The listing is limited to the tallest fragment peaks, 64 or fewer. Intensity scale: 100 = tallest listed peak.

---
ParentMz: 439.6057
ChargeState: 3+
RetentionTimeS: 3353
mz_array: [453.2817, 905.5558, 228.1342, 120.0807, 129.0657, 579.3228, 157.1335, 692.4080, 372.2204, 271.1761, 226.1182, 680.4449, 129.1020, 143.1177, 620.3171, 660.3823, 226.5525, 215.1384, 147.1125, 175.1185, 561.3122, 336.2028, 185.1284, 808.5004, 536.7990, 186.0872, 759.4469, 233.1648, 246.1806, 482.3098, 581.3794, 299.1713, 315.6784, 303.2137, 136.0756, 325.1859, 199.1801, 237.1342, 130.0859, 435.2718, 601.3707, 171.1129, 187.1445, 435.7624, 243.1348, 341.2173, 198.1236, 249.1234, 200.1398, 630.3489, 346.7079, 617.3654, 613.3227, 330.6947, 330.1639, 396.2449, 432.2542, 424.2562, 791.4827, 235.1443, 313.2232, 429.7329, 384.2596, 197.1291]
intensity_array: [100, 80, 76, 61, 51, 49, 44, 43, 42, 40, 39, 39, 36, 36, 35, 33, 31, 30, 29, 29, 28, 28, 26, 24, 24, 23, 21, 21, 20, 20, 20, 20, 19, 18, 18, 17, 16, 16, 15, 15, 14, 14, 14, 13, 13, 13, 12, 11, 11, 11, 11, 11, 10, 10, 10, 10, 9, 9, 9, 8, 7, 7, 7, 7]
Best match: AGGIIPQVVHVVK, firm
Modified residues: none
Elemental formula: C61H105N17O15
Mass error: -1.8 ppm
Observed mass: 1315.795 Da
Order not shown by the fragments: A1-G2, H10-V11
Ions assigned: 453.2817 y8^2 | 905.5558 y8 | 228.1342 int. GGI | 129.0657 b2 | 271.1761 a4 | 680.4449 y6 | 129.1020 y1-H2O | 660.3823 int. PQVVHV | 147.1125 y1 | 561.3122 int. PQVVH | 336.2028 int. VVH | 808.5004 y7 | 186.0872 b3 | 246.1806 y2 | 482.3098 y4 | 581.3794 y5 | 299.1713 b4 | 325.1859 int. PQV | 130.0859 y1-NH3 | 435.2718 int. VVHV | 341.2173 int. GGII | 396.2449 y7-NH3^2 | 424.2562 int. PQVV | 791.4827 y7-NH3

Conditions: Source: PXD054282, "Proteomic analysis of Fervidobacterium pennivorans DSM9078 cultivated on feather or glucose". Origin (species): Fervidobacterium pennivorans DSM 9078. Conditions of this sample: strain: DSM 9078; genome: CP003260. Proteins were subjected to digestion with trypsin. The measurements were made on Orbitrap Exploris 480.